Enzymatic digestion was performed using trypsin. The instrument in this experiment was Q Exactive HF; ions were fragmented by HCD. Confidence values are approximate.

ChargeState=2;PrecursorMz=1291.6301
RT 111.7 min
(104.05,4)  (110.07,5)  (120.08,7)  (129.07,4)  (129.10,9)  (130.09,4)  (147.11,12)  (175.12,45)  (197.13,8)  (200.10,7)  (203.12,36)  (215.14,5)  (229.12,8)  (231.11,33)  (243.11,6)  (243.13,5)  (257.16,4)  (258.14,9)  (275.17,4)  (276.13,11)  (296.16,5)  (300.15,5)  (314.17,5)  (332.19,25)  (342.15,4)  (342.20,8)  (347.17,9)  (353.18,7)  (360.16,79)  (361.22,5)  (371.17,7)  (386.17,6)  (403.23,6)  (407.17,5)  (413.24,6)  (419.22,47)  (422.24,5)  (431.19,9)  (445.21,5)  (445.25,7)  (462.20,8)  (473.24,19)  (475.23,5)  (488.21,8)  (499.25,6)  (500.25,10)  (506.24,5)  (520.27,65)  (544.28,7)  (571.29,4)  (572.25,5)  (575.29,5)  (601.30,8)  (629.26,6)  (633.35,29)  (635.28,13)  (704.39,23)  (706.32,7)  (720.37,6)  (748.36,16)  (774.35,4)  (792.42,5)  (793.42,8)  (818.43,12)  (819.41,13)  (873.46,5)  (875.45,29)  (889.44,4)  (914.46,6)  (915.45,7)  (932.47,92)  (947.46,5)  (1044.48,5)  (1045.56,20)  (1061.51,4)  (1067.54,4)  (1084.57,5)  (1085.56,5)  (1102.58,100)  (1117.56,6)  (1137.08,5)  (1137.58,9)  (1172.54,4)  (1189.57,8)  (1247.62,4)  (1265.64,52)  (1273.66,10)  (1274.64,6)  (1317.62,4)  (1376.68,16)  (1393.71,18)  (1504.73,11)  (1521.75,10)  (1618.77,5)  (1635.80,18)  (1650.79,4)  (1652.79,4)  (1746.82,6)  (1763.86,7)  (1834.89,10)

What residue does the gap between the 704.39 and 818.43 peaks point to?
The distance between the peaks is 114.04, which fits the residue mass of asparagine (N), 114.04.

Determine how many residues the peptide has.
25 residues in total.

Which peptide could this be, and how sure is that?
MVEIAGFAQNQQYGLGGNALTSGQK (90%)

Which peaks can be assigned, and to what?
104.05  immonium M
120.08  immonium F
129.07  int. AG
129.10  y1-18
130.09  y1-17
147.11  y1
197.13  int. LT-18
200.10  int. AQ
203.12  a2
215.14  int. LT
229.12  int. VE
231.11  b2
243.11  int. QN
243.13  int. EI
257.16  y2-18
258.14  y2-17
275.17  y2
276.13  int. AGF
296.16  int. EIA-18
314.17  int. EIA
332.19  y3
342.15  b3-18
342.20  int. VEI
347.17  int. FAQ
360.16  b3
371.17  int. QNQ
413.24  int. VEIA
419.22  y4
445.25  a4
473.24  b4
520.27  y5
544.28  b5
601.30  b6
633.35  y6
704.39  y7
720.37  a7
748.36  b7
818.43  y8
819.41  b8
875.45  y9
914.46  y10-18
915.45  y10-17
932.47  y10
947.46  b9
1044.48  b10-17
1045.56  y11
1061.51  b10
1084.57  y12-18
1085.56  y12-17
1102.58  y12
1172.54  b11-17
1189.57  b11
1265.64  y13
1317.62  b12
1376.68  y14-17
1393.71  y14
1504.73  y15-17
1521.75  y15
1618.77  y16-17
1635.80  y16
1650.79  b15
1746.82  b17-18
1763.86  y17
1834.89  y18

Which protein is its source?
(thale cress) hypothetical protein (AXX17_At1g48980, A0A178W6Q7, Arabidopsis thaliana), residues 149 to 173.

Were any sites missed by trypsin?
The peptide contains none.